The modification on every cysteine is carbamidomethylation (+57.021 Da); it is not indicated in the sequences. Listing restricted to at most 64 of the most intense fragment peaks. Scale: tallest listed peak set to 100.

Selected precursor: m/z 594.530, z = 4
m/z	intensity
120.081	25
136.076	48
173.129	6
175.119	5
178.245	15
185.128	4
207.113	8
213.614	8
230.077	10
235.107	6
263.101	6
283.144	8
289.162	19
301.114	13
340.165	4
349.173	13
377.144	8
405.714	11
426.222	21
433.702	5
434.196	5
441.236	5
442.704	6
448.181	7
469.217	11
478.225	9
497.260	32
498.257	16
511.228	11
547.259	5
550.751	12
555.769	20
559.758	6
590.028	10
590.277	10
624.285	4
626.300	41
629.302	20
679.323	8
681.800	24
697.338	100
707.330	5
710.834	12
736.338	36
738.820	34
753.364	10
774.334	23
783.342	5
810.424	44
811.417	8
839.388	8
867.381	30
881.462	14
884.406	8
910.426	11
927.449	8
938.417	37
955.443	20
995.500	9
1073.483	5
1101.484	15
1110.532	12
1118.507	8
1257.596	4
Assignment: QENRPAGMAYFDNALAEAHGGR (99%)
PTMs: none
Monoisotopic mass: 2374.0873 Da
Intensity explained: 93%
Cleavages seen: 14 of 21
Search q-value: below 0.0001
Observed mass: 2374.091 Da
Fragment matches:
- y7, 697.338
- imm(Y), 136.076
- y8, 810.424
- y6, 626.300
- b9-17, 938.417
- b7-17, 736.338
- b13-18^2+, 738.820
- y5, 497.260
- b8-17, 867.381
- imm(F), 120.081
- b12-18^2+, 681.800
- b14-18^2+, 774.334
- y4, 426.222
- b9, 955.443
- y12^2+, 629.302
- y11^2+, 555.769
- y3, 289.162
- y10^2+, 498.257
- b10-17, 1101.484
- y9, 881.462
- y7^2+, 349.173
- internal-DNA, 301.114
- b10-18^2+, 550.751
- y13^2+, 710.834
- y11, 1110.532
- b9-18^2+, 469.217
- b4-17, 511.228
- y8^2+, 405.714
- internal-DN, 230.077
- b7, 753.364
- parent-18^4+, 590.028
- parent-17^4+, 590.277
- b9^2+, 478.225
- y10, 995.500
- b8, 884.406
- internal-AY-28, 207.113
- y4^2+, 213.614
- b10, 1118.507
- a9, 927.449
- b6-17, 679.323
- internal-FDN, 377.144
- internal-FDNA, 448.181
- internal-FD, 263.101
- b8^2+, 442.704
- b10^2+, 559.758
- internal-AY, 235.107
- y9^2+, 441.236
- b14^2+, 783.342
- b8-18^2+, 433.702
- b8-17^2+, 434.196
- y11-17^2+, 547.259
- y1, 175.119
- y12, 1257.596
- internal-AL, 185.128
- b11-18^2+, 624.285
- b6-17^2+, 340.165

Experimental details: Sample from Moorella thermoacetica ATCC 39073. Sample details: strain: ATCC 39073. Digestion of the proteins employed trypsin. Fragmentation by HCD; spectra measured on Orbitrap Fusion Lumos.